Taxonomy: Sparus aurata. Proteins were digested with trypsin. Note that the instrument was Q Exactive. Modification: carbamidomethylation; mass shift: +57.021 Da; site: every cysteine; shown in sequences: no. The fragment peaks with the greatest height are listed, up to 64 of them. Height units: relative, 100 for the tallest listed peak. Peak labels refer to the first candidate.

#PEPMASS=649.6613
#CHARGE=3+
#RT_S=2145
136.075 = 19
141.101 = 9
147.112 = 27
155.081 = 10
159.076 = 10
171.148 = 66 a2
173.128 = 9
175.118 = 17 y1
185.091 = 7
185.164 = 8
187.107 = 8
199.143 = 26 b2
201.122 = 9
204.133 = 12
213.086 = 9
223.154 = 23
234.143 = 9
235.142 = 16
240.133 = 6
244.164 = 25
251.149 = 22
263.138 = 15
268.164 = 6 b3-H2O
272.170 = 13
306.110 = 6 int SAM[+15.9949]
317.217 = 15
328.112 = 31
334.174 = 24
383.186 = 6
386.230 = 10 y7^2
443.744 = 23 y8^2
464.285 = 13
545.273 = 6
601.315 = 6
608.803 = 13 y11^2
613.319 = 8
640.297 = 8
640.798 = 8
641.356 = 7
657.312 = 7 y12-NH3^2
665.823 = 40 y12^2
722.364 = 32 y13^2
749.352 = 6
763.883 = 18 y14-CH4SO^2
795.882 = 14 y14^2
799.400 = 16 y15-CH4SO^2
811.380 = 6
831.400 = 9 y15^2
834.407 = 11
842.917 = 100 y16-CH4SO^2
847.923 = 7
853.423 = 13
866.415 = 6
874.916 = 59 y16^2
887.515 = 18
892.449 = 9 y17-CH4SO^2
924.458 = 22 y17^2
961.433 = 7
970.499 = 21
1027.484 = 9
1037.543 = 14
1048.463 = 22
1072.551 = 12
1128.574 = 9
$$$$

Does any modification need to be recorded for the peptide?
Yes. Reportable: oxidation on M5.

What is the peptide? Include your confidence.
VVSAM[+15.9949]INSQDDRGVVQGR, confident

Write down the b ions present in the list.
b2.

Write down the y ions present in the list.
y1, y7, y8, y11, y12, y13, y14, y15, y16 and y17.

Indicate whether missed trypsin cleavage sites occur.
1, namely after R12.